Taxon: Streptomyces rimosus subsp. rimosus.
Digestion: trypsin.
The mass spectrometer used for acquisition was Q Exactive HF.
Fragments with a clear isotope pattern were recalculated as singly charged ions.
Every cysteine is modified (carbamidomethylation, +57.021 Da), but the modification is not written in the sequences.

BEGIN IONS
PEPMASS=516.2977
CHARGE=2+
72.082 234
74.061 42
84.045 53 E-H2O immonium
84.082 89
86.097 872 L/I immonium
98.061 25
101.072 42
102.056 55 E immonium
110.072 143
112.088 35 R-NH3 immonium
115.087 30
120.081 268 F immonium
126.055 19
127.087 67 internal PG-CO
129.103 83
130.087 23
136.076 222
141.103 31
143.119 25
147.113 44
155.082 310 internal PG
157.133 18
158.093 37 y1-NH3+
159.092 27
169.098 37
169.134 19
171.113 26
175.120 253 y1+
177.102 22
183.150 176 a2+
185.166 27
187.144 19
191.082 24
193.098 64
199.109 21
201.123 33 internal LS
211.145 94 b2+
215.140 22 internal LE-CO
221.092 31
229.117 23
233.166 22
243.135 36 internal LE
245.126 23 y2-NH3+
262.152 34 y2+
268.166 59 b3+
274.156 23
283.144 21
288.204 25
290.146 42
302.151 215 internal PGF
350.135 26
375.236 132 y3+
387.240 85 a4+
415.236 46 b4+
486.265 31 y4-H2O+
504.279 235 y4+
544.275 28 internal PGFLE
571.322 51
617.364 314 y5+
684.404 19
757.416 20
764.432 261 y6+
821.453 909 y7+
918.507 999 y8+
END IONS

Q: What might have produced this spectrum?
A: LPGFLELSR
Conf.: 0.99

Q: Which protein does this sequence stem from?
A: Histidinol-phosphatase (hisN2, A0ABY3YYN4), residues 189 to 197.

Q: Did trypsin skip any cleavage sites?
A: It has none.

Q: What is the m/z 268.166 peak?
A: The peak at m/z 268.166 is assigned to b3+, which represents the first 3 residues (LPG), charge 1+.

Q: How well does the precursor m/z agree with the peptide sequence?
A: The mass error is -0.3 ppm, as the calculated m/z is 516.2978.